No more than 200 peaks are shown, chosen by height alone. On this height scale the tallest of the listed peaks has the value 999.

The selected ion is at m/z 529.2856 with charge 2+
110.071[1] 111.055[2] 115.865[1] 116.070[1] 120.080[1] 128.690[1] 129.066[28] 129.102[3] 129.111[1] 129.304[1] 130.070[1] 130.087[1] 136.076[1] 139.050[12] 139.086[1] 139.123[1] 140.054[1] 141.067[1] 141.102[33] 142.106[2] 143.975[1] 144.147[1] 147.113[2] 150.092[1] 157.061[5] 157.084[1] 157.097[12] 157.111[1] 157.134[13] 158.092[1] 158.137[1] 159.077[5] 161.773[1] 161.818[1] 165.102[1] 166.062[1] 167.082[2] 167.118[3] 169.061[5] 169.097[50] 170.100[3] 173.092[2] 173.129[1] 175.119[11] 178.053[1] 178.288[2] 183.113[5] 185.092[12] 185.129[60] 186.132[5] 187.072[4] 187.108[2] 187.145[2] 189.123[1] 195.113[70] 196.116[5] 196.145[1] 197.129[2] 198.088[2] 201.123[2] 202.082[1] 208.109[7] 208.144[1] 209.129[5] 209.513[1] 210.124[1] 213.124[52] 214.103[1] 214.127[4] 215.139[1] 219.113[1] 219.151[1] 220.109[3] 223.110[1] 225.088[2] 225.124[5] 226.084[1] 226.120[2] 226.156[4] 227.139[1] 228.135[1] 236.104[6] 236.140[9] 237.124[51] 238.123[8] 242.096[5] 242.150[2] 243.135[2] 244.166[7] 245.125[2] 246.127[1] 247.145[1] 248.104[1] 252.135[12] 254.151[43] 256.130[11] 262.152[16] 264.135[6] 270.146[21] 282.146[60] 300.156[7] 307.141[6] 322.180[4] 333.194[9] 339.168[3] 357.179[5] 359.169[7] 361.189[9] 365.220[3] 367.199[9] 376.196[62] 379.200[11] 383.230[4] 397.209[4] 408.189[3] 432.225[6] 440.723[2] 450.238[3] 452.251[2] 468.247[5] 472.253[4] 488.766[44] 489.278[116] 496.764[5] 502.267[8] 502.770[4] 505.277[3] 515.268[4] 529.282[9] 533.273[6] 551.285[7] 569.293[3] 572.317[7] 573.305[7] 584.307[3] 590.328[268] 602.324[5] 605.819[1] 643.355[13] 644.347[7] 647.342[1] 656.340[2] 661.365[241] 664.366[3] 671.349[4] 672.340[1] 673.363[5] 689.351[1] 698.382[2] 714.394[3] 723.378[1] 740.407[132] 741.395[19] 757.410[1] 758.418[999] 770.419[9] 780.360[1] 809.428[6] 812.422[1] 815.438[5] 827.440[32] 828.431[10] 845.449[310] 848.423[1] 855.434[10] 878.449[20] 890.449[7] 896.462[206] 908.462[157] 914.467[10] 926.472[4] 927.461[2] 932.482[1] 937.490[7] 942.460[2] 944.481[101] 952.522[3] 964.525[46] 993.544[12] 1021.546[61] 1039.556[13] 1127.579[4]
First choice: (+42.01)-EKPARAESK
Conf.: 25%
Close rivals: EK(+42.01)PARAESK, probability 15%; other, probability 60%
Observed mass: 1056.557 Da
Ions assigned, assuming the first: 129.102 = y(1)-H2O+, 130.087 = y(1)-NH3+, 141.102 = internal-PA-CO, 142.106 = internal-PA-CO iso1, 147.113 = y(1)+, 169.097 = internal-PA, 170.100 = internal-PA iso1, 226.156 = internal-KP, 282.146 = b(2)-H2O+, 300.156 = b(2)+, 322.180 = y(6)-H2O++, 379.200 = b(3)-H2O+, 397.209 = b(3)+, 450.238 = b(4)-H2O+, 468.247 = b(4)+, 529.282 = prec++, 572.317 = y(5)-H2O+, 573.305 = y(5)-NH3+, 590.328 = y(5)+, 643.355 = y(6)-H2O+, 644.347 = y(6)-NH3+, 661.365 = y(6)+, 740.407 = y(7)-H2O+, 741.395 = y(7)-NH3+, 758.418 = y(7)+

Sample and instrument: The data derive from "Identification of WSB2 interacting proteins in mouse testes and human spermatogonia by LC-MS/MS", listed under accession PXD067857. Species listed for the study: Homo sapiens and Mus musculus. Enzyme: trypsin. What were the spectra measured on? Orbitrap Fusion Lumos. These are deconvoluted peaks, so an ion of higher charge, the precursor included, can appear at its 1+ m/z.